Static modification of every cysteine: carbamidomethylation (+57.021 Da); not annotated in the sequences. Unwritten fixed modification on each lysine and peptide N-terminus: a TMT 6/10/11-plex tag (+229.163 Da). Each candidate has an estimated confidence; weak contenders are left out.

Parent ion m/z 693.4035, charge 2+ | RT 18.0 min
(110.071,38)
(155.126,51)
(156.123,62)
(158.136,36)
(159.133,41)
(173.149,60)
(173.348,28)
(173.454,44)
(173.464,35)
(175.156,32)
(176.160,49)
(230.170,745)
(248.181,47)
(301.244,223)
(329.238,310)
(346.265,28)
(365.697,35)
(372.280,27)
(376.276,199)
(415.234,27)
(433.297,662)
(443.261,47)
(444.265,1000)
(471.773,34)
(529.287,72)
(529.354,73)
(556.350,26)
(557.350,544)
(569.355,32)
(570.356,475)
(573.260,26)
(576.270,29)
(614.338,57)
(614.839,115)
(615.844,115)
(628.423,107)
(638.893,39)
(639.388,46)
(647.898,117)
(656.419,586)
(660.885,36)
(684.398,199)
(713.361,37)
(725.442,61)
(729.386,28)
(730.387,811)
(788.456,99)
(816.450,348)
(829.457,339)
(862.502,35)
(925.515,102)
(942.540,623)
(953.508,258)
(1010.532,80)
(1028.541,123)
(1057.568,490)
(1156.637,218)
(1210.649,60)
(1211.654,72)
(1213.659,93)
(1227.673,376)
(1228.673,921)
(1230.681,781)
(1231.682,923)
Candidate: VDLVCHGK (0.99)
Modifications: only the fixed ones; Elemental formula: C55[13C]8H106N14[15N]2O16S; Monoisotopic mass: 1384.7903 Da; Mass error: +1.6 ppm; Backbone bonds with an ion: 7 of 7; Source protein: Ethanolamine-phosphate cytidylyltransferase (PCYT2, Q99447); Protein positions: 302-309; Species: Homo sapiens; Order not shown by the fragments: none
Matched peaks: {"376.276": "y1", "433.297": "y2", "570.356": "y3", "730.387": "y4", "365.697": "y4++", "829.457": "y5", "415.234": "y5++", "942.540": "y6", "471.773": "y6++", "1057.568": "y7", "529.287": "y7++", "329.238": "b1", "444.265": "b2", "557.350": "b3", "656.419": "b4", "816.450": "b5", "953.508": "b6", "1010.532": "b7", "713.361": "y4-NH3", "925.515": "y6-NH3", "301.244": "a1", "529.354": "a3", "628.423": "a4", "788.456": "a5", "684.398": "p-H2O++", "110.071": "imm. H", "230.170": "tag ion"}

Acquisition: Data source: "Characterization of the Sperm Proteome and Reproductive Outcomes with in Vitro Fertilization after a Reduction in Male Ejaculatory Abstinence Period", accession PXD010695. Sample organism: Homo sapiens. Recorded for this sample: material: sperm from semen; clinical group: normal. Proteolysis: trypsin. The instrument in this experiment was Orbitrap Fusion; ions were fragmented by HCD.